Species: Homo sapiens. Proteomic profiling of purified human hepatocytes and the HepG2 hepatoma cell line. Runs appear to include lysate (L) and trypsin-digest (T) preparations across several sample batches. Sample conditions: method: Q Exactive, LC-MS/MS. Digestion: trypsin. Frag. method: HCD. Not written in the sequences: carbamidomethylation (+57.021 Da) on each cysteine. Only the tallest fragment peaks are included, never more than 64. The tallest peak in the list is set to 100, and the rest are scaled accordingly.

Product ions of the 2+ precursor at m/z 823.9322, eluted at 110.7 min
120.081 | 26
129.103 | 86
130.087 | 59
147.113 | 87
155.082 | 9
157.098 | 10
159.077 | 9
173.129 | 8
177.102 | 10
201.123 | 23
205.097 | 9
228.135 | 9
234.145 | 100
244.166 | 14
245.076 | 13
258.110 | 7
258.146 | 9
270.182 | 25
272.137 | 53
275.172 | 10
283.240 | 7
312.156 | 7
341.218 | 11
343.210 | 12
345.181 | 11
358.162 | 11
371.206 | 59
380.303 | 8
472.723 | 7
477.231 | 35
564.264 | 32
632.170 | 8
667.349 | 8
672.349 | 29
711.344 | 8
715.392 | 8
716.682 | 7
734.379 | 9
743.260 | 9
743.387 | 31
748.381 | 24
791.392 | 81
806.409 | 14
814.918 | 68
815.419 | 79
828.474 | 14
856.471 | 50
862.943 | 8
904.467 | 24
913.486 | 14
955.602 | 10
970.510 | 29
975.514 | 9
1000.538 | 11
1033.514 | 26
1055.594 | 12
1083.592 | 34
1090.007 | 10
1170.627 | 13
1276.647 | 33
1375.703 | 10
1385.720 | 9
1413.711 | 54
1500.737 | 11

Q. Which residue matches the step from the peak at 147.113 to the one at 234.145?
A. The residue mass of serine (S) is 87.032, which matches the gap of 87.032.

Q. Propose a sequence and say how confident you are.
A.
1. RDVPGFAIGGLSGGESK: 99%

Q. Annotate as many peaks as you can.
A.
ion	m/z
immonium F	120.081
y1-H2O	129.103
y1-NH3	130.087
y1	147.113
int(PG)	155.082
int(LS-CO)	173.129
int(GF-CO)	177.102
int(LS)	201.123
int(GF)	205.097
int(IGG)	228.135
y2	234.145
int(GLS)	258.146
b2	272.137
int(DVP)	312.156
int(IGGL)	341.218
a3	343.210
y3-H2O	345.181
b3	371.206
y5	477.231
y6	564.264
b6	672.349
a7	715.392
y8	734.379
b7	743.387
y9	791.392
prec-H2O++	814.918
prec-NH3++	815.419
a8	828.474
b8	856.471
y10	904.467
b9	913.486
b10	970.510
y11	975.514
a11	1055.594
b11	1083.592
b12	1170.627
y14	1276.647
y15	1375.703
a15	1385.720
b15	1413.711
b16	1500.737

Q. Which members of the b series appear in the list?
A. b2, b3, b6, b7, b8, b9, b10, b11, b12, b15 and b16.

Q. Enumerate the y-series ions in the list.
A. y1, y2, y5, y6, y8, y9, y10, y11, y14 and y15.

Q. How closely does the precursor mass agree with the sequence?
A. Error +4.5 ppm vs. calculated m/z 823.9285.